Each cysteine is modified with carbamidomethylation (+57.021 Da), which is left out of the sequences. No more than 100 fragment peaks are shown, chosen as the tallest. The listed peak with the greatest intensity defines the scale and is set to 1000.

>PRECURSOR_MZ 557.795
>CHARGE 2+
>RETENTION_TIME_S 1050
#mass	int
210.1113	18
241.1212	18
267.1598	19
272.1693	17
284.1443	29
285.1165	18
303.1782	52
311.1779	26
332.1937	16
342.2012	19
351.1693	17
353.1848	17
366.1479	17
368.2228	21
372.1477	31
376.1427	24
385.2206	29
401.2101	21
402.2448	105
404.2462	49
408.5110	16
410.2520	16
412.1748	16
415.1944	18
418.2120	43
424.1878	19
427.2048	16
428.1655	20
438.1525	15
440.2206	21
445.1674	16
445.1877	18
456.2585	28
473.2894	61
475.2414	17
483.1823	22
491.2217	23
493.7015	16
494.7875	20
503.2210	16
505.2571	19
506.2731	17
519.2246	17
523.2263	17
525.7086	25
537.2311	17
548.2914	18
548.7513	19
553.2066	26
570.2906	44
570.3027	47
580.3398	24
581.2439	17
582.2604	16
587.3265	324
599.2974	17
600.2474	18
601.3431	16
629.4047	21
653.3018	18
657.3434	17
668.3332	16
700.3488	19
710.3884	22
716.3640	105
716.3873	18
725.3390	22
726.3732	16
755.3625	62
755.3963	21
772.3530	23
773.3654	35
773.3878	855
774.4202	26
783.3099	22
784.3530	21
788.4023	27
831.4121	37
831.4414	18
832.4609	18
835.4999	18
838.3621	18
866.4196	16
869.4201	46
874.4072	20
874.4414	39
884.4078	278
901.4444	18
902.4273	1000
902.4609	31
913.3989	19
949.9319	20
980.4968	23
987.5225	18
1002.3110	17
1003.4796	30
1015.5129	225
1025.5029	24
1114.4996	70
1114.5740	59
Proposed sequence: VLEGENAVQR
Probability: 99%
Also possible: -
Elemental formula: C46H79N15O17
Intensity explained: 62%
Cleavages seen: 8 of 9
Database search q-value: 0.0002
Protein match: Nucleoside diphosphate kinase (ndk, P0A764)
Neutral mass: 1113.575 Da
Fragment annotation: 303.1782 y2, 402.2448 y3, 473.2894 y4, 587.3265 y5, 716.3640 y6, 773.3878 y7, 902.4273 y8, 1015.5129 y9, 342.2012 b3, 385.2206 y3-NH3, 456.2585 y4-NH3, 570.3027 y5-NH3, 884.4078 y8-H2O, 372.1477 internal GENA

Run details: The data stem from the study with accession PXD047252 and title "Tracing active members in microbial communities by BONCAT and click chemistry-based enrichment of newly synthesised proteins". The study covers Saccharomyces cerevisiae and Escherichia coli str. K-12 substr. W3110. Experimental condition: extract: newly synthesised protein eluate (amino acid-blocked streptavidin beads). Digestion of the proteins employed trypsin. The instrument used was Bruker Daltonics timsTOF series.